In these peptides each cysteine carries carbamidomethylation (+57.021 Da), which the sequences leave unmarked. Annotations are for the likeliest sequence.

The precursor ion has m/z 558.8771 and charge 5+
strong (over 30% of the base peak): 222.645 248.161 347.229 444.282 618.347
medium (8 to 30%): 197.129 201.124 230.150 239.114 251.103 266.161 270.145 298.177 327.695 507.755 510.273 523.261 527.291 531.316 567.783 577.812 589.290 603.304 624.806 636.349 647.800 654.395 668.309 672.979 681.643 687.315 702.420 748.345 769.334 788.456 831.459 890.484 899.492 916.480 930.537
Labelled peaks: 248.161 y2, 347.229 y3, 444.282 y4, 222.645 y4(2+), 531.316 y5, 266.161 y5(2+), 618.347 y6, 788.456 y8, 527.291 y10(2+), 577.812 y11(2+), 507.755 b8(2+), 589.290 b9(2+), 624.806 b10(2+), 769.334 b12(2+), 668.309 b16(3+), 687.315 b17(3+), 230.150 y2-H2O, 899.492 y9-NH3, 197.129 internal PV, 201.124 internal VT, 239.114 internal TH, 298.177 internal PVT
Putative peptide: (+43.01)-ADYEKHKVYACEVTHQGLSSPVTK
Certainty: 99%
Monoisotopic mass: 2789.3443 Da
Precursor error: +1.7 ppm
Matched intensity: 70%
Bonds covered: 13 of 23
Order not shown by the fragments: A1-V8, C11-E12, H15-Q16, T23-K24

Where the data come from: Sample: Homo sapiens. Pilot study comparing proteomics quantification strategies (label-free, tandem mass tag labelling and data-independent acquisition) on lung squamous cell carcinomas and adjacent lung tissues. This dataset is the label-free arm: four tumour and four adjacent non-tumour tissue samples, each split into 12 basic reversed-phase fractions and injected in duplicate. Conditions of this sample: material: lung tissue; clinical group: lung squamous cell carcinoma tumor; method: label-free LC-MS/MS, Q Exactive, basic reversed-phase fractionation; fraction: bRPLC fraction 05. The sample was digested using trypsin. Fragmentation type: HCD.